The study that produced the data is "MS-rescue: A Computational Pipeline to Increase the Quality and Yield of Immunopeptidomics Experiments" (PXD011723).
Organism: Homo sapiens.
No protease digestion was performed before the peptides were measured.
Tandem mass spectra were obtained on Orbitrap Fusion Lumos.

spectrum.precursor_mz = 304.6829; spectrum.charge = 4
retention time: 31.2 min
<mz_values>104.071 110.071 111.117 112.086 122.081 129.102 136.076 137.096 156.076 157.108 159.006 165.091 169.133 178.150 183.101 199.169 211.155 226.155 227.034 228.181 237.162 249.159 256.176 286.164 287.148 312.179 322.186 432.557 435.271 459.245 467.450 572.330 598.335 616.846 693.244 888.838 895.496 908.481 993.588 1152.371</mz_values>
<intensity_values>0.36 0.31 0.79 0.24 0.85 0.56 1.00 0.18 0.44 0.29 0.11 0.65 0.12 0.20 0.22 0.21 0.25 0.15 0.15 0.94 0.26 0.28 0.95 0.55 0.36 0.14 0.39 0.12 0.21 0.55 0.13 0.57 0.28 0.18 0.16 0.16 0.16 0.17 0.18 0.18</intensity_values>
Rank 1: RVPKYIFRH 99%
Modifications: none
Monoisotopic mass: 1214.7036 Da
Precursor mass error: -0.9 ppm
Backbone bonds with an ion: 5 of 8
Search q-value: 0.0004
Protein's organism: Homo sapiens
Observed mass: 1214.702 Da
Residues whose order the peaks leave open: R1-V2, P3-Y5
Labelled peaks: 110.07 is imm H | 112.09 is imm R-NH3 | 136.08 is imm Y | 156.08 is y1 | 228.18 is a2 | 256.18 is b2 | 312.18 is y2 | 459.25 is y3 | 572.33 is y4